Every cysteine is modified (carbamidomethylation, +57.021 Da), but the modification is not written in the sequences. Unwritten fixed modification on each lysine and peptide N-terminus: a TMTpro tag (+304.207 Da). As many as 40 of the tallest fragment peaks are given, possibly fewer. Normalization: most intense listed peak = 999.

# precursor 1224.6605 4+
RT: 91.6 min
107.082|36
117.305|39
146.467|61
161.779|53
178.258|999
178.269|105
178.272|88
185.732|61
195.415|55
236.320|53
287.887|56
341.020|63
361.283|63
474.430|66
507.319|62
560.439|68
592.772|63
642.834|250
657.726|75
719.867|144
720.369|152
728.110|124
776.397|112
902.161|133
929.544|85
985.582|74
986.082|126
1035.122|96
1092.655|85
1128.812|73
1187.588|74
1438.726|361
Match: LQAIHLEGEKEIVIYQDDLEGDVQIPGPPTNVQASEVSR (prob. 0.60) / something else (prob. 0.40)
Precursor neutral mass: 4894.613 Da
Ion assignments: y(12)(2+) (642.834), y(14)(2+) (719.867), y(14)(2+) isotope (720.369), b(14)(3+) (728.110), y(7) (776.397), b(12)(2+) (985.582), b(12)(2+) isotope (986.082), b(13)(2+) (1035.122), b(7)-NH3 (1092.655), y(11) (1187.588), y(14) (1438.726)

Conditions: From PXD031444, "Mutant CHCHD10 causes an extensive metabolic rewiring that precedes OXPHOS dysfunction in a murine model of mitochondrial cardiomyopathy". The sample analysed here came from Mus musculus. The sample: material: heart. Digestion: trypsin. How were the spectra acquired? On Orbitrap Fusion Lumos, using HCD.